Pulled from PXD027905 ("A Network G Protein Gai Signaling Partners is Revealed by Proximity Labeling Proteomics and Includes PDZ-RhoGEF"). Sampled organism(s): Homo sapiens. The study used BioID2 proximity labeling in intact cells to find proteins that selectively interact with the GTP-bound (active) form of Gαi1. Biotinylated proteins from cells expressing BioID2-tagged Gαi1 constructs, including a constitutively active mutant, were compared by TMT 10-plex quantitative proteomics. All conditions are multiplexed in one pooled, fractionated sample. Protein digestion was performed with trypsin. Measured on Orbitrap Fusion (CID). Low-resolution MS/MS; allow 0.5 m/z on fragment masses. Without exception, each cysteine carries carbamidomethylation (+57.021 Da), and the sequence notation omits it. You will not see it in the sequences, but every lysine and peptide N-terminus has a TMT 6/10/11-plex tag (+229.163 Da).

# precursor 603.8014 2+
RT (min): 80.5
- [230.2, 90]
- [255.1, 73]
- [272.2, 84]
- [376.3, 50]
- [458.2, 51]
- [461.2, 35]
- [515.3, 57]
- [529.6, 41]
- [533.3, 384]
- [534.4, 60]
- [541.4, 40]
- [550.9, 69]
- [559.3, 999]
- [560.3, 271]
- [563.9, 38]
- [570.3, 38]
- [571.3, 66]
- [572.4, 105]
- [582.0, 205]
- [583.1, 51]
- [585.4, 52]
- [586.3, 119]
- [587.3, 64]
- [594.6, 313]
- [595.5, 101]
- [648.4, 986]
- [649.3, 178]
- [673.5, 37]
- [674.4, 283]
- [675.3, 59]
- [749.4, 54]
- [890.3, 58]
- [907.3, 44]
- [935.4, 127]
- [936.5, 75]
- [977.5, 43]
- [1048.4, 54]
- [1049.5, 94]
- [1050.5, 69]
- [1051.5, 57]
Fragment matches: 272.2 is y2, 458.2 is y3, 559.3 is y4, 674.4 is y5, 890.3 is y7, 533.3 is b3, 648.4 is b4, 749.4 is b5, 935.4 is b6, 255.1 is y2-17, 541.4 is y4-18, 515.3 is b3-18, 594.6 is p-18^2+, 534.4 is b3 M+1, 560.3 is y4 M+1, 649.3 is b4 M+1, 675.3 is y5 M+1, 936.5 is b6 M+1
Suggested sequence: STDDTWPR [0.99]
Calculated monoisotopic mass: 1205.5880 Da; Error: +0.2 ppm; Backbone bonds with an ion: 5 of 7; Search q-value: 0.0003; Protein: Rab11 family-interacting protein 5 (RAB11FIP5, Q9BXF6); Observed mass: 1205.588 Da; Order taken from the database: T2-D3, P7-R8